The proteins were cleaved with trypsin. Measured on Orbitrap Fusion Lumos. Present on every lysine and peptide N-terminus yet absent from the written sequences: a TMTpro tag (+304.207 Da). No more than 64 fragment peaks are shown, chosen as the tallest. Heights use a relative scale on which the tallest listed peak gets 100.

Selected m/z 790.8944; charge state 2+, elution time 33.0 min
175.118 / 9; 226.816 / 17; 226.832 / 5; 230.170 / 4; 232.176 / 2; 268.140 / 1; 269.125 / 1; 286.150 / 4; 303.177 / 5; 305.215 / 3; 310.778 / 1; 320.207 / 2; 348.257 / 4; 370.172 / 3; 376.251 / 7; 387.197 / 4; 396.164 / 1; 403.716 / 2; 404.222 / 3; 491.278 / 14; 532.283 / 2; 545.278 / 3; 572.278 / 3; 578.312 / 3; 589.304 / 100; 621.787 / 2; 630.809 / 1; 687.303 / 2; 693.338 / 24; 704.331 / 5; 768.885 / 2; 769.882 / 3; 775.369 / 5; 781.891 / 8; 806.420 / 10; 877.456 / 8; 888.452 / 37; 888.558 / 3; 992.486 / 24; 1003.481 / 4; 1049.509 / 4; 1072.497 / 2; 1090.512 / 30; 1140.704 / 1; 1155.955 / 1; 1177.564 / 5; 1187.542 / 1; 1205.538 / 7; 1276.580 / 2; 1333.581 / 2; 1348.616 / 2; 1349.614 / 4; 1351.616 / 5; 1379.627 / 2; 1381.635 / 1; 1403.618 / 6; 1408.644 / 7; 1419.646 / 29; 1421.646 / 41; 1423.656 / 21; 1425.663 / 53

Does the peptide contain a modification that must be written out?
No, none.

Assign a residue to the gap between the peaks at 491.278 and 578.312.
A gap of 87.034 fits serine (S), residue mass 87.032.

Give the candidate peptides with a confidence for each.
ADSDIADGQTQR (very high)

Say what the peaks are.
* 175.118 = y1
* 286.150 = y2-NH3
* 303.177 = y2
* 305.215 = intact tag
* 348.257 = a1
* 376.251 = b1
* 387.197 = y3-NH3
* 404.222 = y3
* 491.278 = b2
* 532.283 = y4
* 572.278 = y5-NH3
* 578.312 = b3
* 589.304 = y5
* 687.303 = y6-NH3
* 693.338 = b4
* 704.331 = y6
* 775.369 = y7
* 781.891 = precursor-H2O++
* 806.420 = b5
* 877.456 = b6
* 888.452 = y8
* 992.486 = b7
* 1003.481 = y9
* 1049.509 = b8
* 1072.497 = y10-H2O
* 1090.512 = y10
* 1177.564 = b9
* 1205.538 = y11

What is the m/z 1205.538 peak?
The ion at m/z 1205.538 is y11, corresponding to the last 11 residues (DSDIADGQTQR), charge 1+.

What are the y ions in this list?
y1, y2, y3, y4, y5, y6, y7, y8, y9, y10 and y11.

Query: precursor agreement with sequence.
The error is -1.3 ppm, given a calculated m/z of 790.8954.

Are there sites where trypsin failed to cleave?
None.